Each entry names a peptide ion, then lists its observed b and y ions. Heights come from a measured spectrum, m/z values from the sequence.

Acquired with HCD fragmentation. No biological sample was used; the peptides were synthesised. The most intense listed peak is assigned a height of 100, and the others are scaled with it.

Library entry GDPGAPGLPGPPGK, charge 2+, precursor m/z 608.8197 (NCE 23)
147.113,1 [y1]
301.187,1 [y3]
327.130,2 [b4]
398.167,55 [b5]
410.240,7 [y9++]
445.758,2 [y10++]
522.795,100 [y12++]
552.314,18 [y6]
665.325,10 [b8]
722.420,2 [y8]
819.472,76 [y9]
890.509,2 [y10]
916.452,1 [b11]
947.531,3 [y11]
1044.584,1 [y12]

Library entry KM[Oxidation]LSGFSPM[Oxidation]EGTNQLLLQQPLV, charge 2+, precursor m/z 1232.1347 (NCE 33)
118.086,1 [y1]
231.170,30 [y2]
276.138,4 [b2]
328.223,100 [y3]
389.222,6 [b3]
456.282,18 [y4]
476.254,5 [b4]
533.275,2 [b5]
584.340,4 [y5]
649.791,1 [b12++]
680.344,13 [b6]
706.813,4 [b13++]
767.376,19 [b7]
770.842,18 [b14++]
810.508,1 [y7]
827.384,13 [b15++]
864.428,1 [b8]
883.926,6 [b16++]
940.468,3 [b17++]
1004.498,2 [b18++]
1011.464,3 [b9]
1068.527,2 [b19++]
1140.506,3 [b10]
1197.528,1 [b11]
1298.576,1 [b12]

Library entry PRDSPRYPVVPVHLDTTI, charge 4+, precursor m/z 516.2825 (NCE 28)
132.102,58 [y1]
233.150,7 [y2]
254.161,2 [b2]
323.835,2 [b8+++]
355.191,3 [b6++]
369.188,4 [b3]
389.880,1 [b10+++]
436.722,9 [b7++]
500.941,48 [b13+++]
534.783,48 [b9++]
538.635,17 [b14+++]
576.978,100 [b15+++]
584.317,27 [b10++]
610.660,64 [b16+++]
644.343,33 [b17+++]
677.374,2 [y12++]
682.378,39 [b12++]
750.907,21 [b13++]
807.449,3 [b14++]
864.963,1 [b15++]
895.488,3 [y8]

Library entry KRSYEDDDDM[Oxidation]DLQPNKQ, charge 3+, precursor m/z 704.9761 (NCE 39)
147.076,39 [y1]
195.111,6 [y3++]
243.637,4 [y4++]
268.153,2 [b4++]
275.171,69 [y2]
285.203,11 [b2]
332.674,2 [b5++]
372.235,4 [b3]
389.214,20 [y3]
390.188,12 [b6++]
447.701,14 [b7++]
486.267,100 [y4]
505.215,22 [b8++]
535.299,10 [b4]
562.728,47 [b9++]
614.326,1 [y5]
636.246,6 [b10++]
664.341,28 [b5]
693.759,32 [b11++]
727.410,3 [y6]
750.301,3 [b12++]
779.368,40 [b6]
814.331,1 [b13++]
842.437,4 [y7]
894.395,28 [b7]
1009.422,23 [b8]
1124.449,27 [b9]
1386.511,4 [b11]

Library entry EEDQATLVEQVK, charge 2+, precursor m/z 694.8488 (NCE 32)
147.113,17 [y1]
246.181,17 [y2]
259.092,18 [b2]
374.119,5 [b3]
374.240,21 [y3]
502.178,4 [b4]
503.282,59 [y4]
573.215,5 [b5]
602.351,68 [y5]
715.435,53 [y6]
816.483,100 [y7]
886.415,2 [b8]
887.520,73 [y8]
1015.578,11 [y9]
1130.605,29 [y10]

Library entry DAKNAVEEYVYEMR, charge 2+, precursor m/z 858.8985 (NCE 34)
175.119,100 [y1]
187.071,10 [b2]
306.159,44 [y2]
315.166,6 [b3]
429.204,20 [b8++]
429.209,20 [b4]
435.202,11 [y3]
500.246,11 [b5]
598.265,12 [y4]
697.334,10 [y5]
706.322,4 [b12++]
728.357,3 [b7]
860.397,17 [y6]

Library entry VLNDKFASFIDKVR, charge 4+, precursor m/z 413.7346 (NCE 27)
175.119,7 [y1]
201.645,4 [y3++]
213.160,9 [b2]
259.158,6 [y4++]
274.187,9 [y2]
315.700,11 [y5++]
327.203,1 [b3]
361.538,1 [y9+++]
389.235,10 [y6++]
402.282,21 [y3]
404.236,5 [y10+++]
432.751,14 [y7++]
442.230,1 [b4]
442.579,8 [y11+++]
468.269,17 [y8++]
480.593,56 [y12+++]
517.309,66 [y4]
518.288,100 [y13+++]
541.803,27 [y9++]
570.325,1 [b5]
605.851,18 [y10++]
630.393,27 [y5]
663.364,21 [y11++]
689.872,1 [b12++]
717.393,1 [b6]
720.386,17 [y12++]
777.462,7 [y6]
864.494,9 [y7]
875.462,1 [b8]
935.531,6 [y8]
1022.531,1 [b9]
1082.599,4 [y9]

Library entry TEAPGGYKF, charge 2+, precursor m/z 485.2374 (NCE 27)
166.086,7 [y1]
231.098,100 [b2]
294.181,8 [y2]
302.135,31 [b3]
334.674,35 [y6++]
370.192,14 [y7++]
402.698,1 [b8++]
434.714,1 [y8++]
457.245,2 [y3]
513.230,1 [b6]
514.266,2 [y4]
571.287,10 [y5]
668.340,96 [y6]
676.294,2 [b7]
739.377,72 [y7]
804.389,1 [b8]
868.420,5 [y8]